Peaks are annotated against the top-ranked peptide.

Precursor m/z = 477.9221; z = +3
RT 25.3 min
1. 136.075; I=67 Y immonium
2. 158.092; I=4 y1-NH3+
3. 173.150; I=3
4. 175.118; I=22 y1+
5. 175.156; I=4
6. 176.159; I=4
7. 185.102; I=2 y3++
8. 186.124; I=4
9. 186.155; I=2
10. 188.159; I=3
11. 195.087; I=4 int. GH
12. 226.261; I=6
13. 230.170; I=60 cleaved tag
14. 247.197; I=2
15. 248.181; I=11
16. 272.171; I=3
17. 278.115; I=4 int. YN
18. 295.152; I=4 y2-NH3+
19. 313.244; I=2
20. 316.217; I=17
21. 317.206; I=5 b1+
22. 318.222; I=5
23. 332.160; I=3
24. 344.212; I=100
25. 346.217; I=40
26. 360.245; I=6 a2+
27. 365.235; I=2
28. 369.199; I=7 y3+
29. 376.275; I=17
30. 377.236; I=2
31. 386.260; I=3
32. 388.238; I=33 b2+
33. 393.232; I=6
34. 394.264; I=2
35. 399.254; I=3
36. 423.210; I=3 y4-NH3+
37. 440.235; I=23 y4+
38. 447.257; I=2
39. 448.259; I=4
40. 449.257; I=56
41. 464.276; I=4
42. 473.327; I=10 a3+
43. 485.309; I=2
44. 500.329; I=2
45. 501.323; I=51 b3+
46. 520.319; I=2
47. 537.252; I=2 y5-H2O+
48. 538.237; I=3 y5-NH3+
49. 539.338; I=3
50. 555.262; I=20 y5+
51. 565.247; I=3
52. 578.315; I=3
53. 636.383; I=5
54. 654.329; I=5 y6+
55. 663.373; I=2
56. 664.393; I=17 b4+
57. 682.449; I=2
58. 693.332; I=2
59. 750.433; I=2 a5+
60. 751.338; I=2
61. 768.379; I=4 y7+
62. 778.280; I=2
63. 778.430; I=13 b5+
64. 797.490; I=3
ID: [TMT6plex]-SALYNVDAGHR - 99%
Modified residues: a TMT 6/10/11-plex tag on the N-terminus
Chemical formula: C59[13C]4H99N18[15N]O19
Calculated monoisotopic mass: 1430.7469 Da
Explained intensity: 52%
Backbone bonds with an ion: 9 of 10
Organism: Homo sapiens
Neutral mass: 1430.744 Da
Specificity: one end was not made by the enzyme
Order not shown by the fragments: G9-H10

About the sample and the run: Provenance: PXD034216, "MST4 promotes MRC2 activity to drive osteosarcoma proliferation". Sample from Homo sapiens. Cleavage enzyme: trypsin. Acquisition details: instrument Orbitrap Fusion, fragmentation HCD.